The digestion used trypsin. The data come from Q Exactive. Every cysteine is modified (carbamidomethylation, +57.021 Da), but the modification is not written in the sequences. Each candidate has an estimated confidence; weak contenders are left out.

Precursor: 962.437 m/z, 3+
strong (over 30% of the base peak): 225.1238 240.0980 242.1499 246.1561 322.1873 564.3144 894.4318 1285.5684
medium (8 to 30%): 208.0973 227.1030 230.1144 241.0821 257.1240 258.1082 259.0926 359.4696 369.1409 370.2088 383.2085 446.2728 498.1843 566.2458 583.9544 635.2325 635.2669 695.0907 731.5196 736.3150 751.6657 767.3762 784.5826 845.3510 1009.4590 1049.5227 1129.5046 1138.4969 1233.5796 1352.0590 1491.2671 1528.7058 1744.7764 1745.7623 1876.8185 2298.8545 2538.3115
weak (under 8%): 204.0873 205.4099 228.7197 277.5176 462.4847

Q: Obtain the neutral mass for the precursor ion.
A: 2884.289 Da, which is the difference m/z − 1.00728 multiplied by 3.

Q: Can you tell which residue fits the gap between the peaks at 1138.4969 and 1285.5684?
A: The gap is 147.0715, which matches phenylalanine (F), residue mass 147.0684.

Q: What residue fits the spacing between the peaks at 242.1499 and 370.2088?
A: gap=128.0589; residue=glutamine (Q); residue mass=128.0586

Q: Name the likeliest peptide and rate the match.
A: IQQEEPVWMSEDKFEDQSDIEFR - 99%

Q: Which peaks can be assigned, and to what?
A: 225.1238 -> b2-17, 227.1030 -> int EP, 230.1144 -> int QE-28, 240.0980 -> int QE-18, 241.0821 -> int EE-18, 242.1499 -> b2, 257.1240 -> int QQ, 258.1082 -> int QE, 259.0926 -> int EE, 322.1873 -> y2, 370.2088 -> b3, 383.2085 -> int PVW, 564.3144 -> y4, 894.4318 -> y7, 1009.4590 -> y8, 1129.5046 -> y18(2+), 1138.4969 -> y9, 1285.5684 -> y10, 1744.7764 -> y14

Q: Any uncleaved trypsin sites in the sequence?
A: 1, on the C-terminal side of K13.

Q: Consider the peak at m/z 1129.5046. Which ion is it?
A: That's y18(2+) at m/z 1129.5046, in other words the last 18 residues (PVWMSEDKFEDQSDIEFR), charge 2+.